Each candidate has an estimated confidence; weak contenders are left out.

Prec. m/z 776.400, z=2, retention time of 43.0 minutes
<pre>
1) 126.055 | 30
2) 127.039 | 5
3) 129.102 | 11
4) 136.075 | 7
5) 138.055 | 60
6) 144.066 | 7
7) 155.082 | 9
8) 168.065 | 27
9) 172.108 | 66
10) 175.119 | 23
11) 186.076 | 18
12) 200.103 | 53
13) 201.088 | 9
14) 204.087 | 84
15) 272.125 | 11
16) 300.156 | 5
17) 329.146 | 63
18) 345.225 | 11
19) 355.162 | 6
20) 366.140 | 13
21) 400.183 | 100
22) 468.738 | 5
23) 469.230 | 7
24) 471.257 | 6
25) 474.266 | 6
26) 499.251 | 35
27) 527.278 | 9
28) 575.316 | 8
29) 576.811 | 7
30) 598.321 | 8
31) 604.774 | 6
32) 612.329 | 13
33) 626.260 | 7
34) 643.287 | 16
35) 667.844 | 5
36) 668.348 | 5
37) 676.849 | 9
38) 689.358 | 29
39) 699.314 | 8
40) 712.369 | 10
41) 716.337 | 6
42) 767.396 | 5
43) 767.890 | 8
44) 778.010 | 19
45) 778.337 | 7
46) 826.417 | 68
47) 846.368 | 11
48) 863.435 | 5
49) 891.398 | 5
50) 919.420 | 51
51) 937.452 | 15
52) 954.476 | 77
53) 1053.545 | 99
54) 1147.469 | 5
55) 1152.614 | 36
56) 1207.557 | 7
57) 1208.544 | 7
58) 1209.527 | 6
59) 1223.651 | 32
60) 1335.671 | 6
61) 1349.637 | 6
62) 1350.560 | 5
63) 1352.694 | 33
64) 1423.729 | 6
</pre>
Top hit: (cam)-AAEAVVQHNTEAVR
Certainty: 0.90
PTMs: carbamidomethylation on the N-terminus
Chemical formula: C64H106N22O23
Calculated mass: 1550.7801 Da
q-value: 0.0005
Protein's organism: Bombyx mori
Stretches of unproven order: A12-V13
Fragment ions: 172.108 a2 | 175.119 y1 | 200.103 b2 | 201.088 int AE | 272.125 int AEA | 300.156 int EAV | 329.146 b3 | 345.225 y3 | 400.183 b4 | 468.738 y8-18^2 | 469.230 y8-17^2 | 471.257 a5 | 474.266 y4 | 499.251 b5 | 527.278 y9^2 | 575.316 y5 | 576.811 y10^2 | 598.321 b6 | 612.329 y11^2 | 667.844 y12-18^2 | 668.348 y12-18^2 iso1 | 676.849 y12^2 | 689.358 y6 | 712.369 y13^2 | 767.396 prec-18^2 | 767.890 prec-17^2 | 826.417 y7 | 863.435 b8 | 937.452 y8-17 | 954.476 y8 | 1053.545 y9 | 1152.614 y10 | 1223.651 y11 | 1335.671 y12-17 | 1352.694 y12 | 1423.729 y13

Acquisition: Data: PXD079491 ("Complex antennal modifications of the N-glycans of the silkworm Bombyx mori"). The analysed material came from Bombyx mori. Experimental condition: extract: HILIC glycopeptide enrichment, trypsin in-solution digest. Cleaved with trypsin. Measured on Q Exactive HF (HCD).